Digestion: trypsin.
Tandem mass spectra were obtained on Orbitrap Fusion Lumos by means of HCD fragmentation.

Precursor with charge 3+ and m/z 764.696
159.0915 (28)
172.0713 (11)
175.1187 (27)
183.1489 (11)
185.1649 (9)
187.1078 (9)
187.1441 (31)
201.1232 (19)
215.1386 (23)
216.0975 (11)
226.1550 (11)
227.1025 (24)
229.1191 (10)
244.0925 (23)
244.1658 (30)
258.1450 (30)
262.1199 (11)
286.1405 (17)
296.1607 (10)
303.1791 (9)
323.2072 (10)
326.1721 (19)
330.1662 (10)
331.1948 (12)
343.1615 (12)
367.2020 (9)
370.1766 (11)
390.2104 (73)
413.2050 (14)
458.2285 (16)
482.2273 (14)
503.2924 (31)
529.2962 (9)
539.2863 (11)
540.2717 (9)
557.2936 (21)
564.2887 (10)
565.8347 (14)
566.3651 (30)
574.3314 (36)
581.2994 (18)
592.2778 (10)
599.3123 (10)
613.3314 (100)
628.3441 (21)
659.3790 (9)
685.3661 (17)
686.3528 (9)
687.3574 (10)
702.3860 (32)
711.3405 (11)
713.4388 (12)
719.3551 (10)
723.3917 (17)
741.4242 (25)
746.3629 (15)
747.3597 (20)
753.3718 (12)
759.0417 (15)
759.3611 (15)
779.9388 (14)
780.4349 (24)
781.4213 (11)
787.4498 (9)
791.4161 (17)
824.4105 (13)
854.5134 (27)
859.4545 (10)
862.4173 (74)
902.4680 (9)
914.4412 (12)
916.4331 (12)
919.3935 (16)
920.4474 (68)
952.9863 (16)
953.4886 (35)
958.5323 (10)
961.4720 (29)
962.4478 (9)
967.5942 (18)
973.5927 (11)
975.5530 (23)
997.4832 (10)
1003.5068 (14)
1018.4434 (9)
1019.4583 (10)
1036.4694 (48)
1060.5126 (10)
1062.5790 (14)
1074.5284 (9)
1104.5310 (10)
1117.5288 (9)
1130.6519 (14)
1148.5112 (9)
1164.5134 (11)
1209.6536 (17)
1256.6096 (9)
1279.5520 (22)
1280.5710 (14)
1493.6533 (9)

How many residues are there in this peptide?
Peptide length = 19 residues.

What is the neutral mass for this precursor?
Using (m/z − 1.00728) × 3, the mass is 2291.066 Da.

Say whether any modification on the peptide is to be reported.
Yes, this peptide carries propionamide on C12 and carbamidomethylation on C13.

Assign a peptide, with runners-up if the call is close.
TLDQVLEDVDQC(pam)C(cam)QALSQR
Match confidence: 0.90
Alternatives: nothing close

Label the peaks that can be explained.
175.1187	y1
187.1441	a2
215.1386	b2
303.1791	y2
330.1662	b3
343.1615	int(DQV)
390.2104	y3
458.2285	b4
503.2924	y4
529.2962	a5
539.2863	b5-H2O
540.2717	b5-NH3
557.2936	b5
574.3314	y5
685.3661	y6-NH3
702.3860	y6
781.4213	b7-H2O
862.4173	y7
914.4412	b8
1018.4434	y8-H2O
1019.4583	y8-NH3
1036.4694	y8
1164.5134	y9
1256.6096	b11
1279.5520	y10
1493.6533	y12

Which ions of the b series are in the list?
b2, b3, b4, b5, b8 and b11.

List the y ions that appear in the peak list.
y1, y2, y3, y4, y5, y6, y7, y8, y9, y10 and y12.

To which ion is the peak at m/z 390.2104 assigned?
The peak at m/z 390.2104 is assigned to y3, which represents the last 3 residues (SQR), charge 1+.

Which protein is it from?
Metaxin-2 (MTX2, O75431), residues 178 to 196.